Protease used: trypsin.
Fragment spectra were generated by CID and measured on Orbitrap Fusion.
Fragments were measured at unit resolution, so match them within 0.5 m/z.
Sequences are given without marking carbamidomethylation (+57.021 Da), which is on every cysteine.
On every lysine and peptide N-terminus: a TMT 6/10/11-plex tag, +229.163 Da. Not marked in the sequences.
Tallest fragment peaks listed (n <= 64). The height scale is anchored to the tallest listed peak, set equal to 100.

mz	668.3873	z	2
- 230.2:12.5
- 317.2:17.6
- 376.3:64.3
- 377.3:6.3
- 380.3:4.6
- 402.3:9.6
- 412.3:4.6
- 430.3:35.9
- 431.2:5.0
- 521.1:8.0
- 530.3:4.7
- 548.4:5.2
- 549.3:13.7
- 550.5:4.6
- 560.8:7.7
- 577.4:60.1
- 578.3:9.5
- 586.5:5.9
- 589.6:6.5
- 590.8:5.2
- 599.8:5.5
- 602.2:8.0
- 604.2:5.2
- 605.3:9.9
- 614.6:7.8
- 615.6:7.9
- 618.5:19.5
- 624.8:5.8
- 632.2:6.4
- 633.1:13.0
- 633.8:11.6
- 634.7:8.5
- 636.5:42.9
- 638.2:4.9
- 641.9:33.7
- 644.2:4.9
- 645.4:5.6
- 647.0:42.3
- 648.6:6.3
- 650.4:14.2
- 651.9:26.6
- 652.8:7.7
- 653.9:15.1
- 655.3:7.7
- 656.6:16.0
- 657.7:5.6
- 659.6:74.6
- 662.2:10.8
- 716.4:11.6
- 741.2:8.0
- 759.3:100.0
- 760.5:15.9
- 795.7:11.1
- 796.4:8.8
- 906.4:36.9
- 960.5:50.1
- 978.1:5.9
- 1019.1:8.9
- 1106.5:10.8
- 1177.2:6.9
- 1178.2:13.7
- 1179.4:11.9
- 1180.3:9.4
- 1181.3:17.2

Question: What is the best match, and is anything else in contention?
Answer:
- SIFPGGGDK | 0.99

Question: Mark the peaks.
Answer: 317.2 b1 | 376.3 y1 | 377.3 y1 M+1 | 380.3 y6++ | 402.3 a2 | 412.3 b2-H2O | 430.3 b2 | 431.2 b2 M+1 | 530.3 y3-H2O | 548.4 y3 | 549.3 a3 | 577.4 b3 | 578.3 b3 M+1 | 605.3 y4 | 645.4 y5-NH3 | 659.6 parent-H2O++ | 662.2 y5 | 759.3 y6 | 760.5 y6 M+1 | 906.4 y7 | 960.5 b8

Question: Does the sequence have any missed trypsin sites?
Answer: No site was missed.

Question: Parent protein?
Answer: Serine/threonine-protein kinase PAK 3 (PAK3, O75914), residues 50 to 58.

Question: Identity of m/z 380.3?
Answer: The signal at m/z 380.3 is annotated y6++: the last 6 residues (PGGGDK), charge 2+.

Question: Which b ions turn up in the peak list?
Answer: b1, b2, b3 and b8.